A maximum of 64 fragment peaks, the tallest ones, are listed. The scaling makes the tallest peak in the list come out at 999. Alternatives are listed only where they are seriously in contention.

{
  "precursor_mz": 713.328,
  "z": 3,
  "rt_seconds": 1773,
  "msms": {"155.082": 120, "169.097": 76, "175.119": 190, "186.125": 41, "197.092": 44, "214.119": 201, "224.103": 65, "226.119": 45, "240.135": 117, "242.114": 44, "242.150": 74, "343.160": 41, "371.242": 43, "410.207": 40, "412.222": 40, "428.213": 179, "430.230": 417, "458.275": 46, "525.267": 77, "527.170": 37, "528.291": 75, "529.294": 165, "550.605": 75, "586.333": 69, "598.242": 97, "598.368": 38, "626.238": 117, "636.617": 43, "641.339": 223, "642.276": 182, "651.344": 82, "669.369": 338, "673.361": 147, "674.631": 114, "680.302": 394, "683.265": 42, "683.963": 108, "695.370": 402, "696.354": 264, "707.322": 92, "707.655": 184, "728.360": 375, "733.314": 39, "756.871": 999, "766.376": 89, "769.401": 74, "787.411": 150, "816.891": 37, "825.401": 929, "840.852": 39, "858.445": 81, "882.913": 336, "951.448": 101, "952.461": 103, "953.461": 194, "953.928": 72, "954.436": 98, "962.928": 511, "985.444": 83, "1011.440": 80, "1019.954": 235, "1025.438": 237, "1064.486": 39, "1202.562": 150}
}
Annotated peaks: 175.119 = y1+ +R, 371.242 = y3+ +PV, 186.125 = y3++, 458.275 = y4+ +S, 586.333 = y5+ +Q, 673.361 = y6+ +S, 787.411 = y7+ +N, 858.445 = y8+ +A, 1202.562 = y11+ +PSC[+57.0215], 728.360 = y13++ +PR, 756.871 = y14++ +G, 825.401 = y15++ +H, 882.913 = y16++ +D, 962.928 = y17++ +C[+57.0215], 1019.954 = y18++ +N, 680.302 = y18+++, 214.119 = b2+ +VN, 626.238 = b5+ +C[+57.0215]DH, 683.265 = b6+ +G, 733.314 = b13++, 840.852 = b15++ +SQ, 769.401 = y7-H2O+, 816.891 = y15-NH3++, 953.928 = y17-H2O++, 1011.440 = y18-NH3++, 197.092 = b2-NH3+, 598.242 = a5+, 707.322 = precursor-H2O+++, 707.655 = precursor-NH3+++, 155.082 = int. GP, 412.222 = int. QSPV, 527.170 = int. NC[+57.0215]DH, 954.436 = y17-H2O++ 13C
Sequence: VNC[+57.0215]DHGPRPSC[+57.0215]ANSQSPVR
Confidence: 99%
Calculated monoisotopic mass: 2136.9542 Da
Cleavages seen: 14 of 18
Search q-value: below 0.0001
Protein's organism: Mus musculus
Measured neutral mass: 2136.962 Da
Order taken from the database: P7-R8, P9-C11, P17-V18

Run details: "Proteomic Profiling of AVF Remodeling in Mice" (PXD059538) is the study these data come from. Sample source (organism): Mus musculus. Recorded for this sample: material: inferior vena cava tissue; time: postoperative day 7. The digesting enzyme was trypsin. Instrument: Q Exactive HF.